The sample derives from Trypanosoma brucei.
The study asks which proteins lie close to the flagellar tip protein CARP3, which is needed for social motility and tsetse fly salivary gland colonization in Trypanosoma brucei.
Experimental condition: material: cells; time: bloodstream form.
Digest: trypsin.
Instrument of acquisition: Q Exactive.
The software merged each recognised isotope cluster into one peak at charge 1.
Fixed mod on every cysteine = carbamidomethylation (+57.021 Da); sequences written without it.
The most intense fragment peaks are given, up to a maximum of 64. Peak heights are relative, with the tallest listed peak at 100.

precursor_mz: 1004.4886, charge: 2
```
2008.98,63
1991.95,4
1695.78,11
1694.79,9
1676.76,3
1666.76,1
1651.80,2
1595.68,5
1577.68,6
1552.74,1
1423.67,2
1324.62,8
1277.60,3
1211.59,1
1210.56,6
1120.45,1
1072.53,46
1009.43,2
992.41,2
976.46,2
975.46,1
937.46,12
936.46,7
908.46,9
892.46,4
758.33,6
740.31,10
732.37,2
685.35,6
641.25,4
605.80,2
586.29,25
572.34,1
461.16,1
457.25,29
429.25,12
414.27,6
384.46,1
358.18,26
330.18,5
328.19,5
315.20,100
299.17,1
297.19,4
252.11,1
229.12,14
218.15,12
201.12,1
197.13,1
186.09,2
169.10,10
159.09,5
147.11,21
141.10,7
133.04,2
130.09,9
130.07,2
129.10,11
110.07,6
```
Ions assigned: 147.11 -> y1, 218.15 -> y2, 315.20 -> y3, 414.27 -> y4, 572.34 -> y6, 732.37 -> y7, 1072.53 -> y10, 358.18 -> b3, 457.25 -> b4, 586.29 -> b5, 685.35 -> b6, 936.46 -> b8, 129.10 -> y1-H2O, 130.09 -> y1-NH3, 201.12 -> y2-NH3, 297.19 -> y3-H2O, 1577.68 -> b14-NH3, 1676.76 -> b15-NH3, 330.18 -> a3, 429.25 -> a4, 908.46 -> a8, 141.10 -> int(PA-CO), 169.10 -> int(PA), 197.13 -> int(VP), 229.12 -> int(VE), 252.11 -> int(NH), 328.19 -> int(VVE), 461.16 -> int(GWCG), 110.07 -> Imm-H, 133.04 -> Imm-C(cam), 159.09 -> Imm-W
Top hit: [Gln->pyro-Glu]-QFVVEVNHPGWCGTVPAK
How sure: 0.99
Mods: cyclisation to pyroglutamate on the N-terminus | Elemental formula: C92H134N24O25S | Theoretical neutral mass: 2006.9673 Da | Precursor mass error: -2.3 ppm | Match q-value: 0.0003 | Measured neutral mass: 2006.963 Da | Residues the ladder does not order: Q1-V3, N7-H8, P9-W11, G13-T14